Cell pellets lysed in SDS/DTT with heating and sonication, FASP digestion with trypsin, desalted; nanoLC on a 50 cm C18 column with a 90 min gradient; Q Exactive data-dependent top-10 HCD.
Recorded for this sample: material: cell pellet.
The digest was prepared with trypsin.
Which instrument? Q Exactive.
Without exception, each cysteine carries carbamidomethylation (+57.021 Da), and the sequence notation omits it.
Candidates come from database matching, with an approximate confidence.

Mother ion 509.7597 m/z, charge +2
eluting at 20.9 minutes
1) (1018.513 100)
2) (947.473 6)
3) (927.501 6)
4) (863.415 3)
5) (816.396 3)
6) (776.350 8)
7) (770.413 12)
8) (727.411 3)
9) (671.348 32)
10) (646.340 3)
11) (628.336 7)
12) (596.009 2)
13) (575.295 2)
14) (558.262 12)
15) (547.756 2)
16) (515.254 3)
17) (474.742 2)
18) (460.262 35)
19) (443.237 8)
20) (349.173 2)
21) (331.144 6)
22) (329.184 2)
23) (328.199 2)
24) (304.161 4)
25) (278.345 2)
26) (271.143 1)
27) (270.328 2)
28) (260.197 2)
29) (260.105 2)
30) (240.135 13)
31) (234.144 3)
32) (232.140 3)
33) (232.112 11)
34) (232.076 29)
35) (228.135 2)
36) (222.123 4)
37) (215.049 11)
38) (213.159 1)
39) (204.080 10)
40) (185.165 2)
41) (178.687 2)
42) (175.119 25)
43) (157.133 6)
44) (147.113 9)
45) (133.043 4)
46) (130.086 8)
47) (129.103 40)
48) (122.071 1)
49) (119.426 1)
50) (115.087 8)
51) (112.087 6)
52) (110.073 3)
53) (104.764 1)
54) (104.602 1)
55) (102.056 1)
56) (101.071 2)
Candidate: ACVLDRER (prob. 0.99)
Calculated mass: 1017.5026 Da; Precursor error: +2.2 ppm; Backbone bonds with an ion: 7 of 7; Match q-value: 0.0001; Order not shown by the fragments: none
Annotation: Imm-E at 102.056, Imm-R-NH3 at 112.087, Imm-C(cam) at 133.043, y1 at 175.119, a2 at 204.080, b2 at 232.076, y2 at 304.161, b3 at 331.144, b6-H2O++ at 349.173, y3-NH3 at 443.237, y3 at 460.262, y4-NH3 at 558.262, y4 at 575.295, y5-NH3 at 671.348, y6-NH3 at 770.413, y7 at 947.473, parent at 1018.513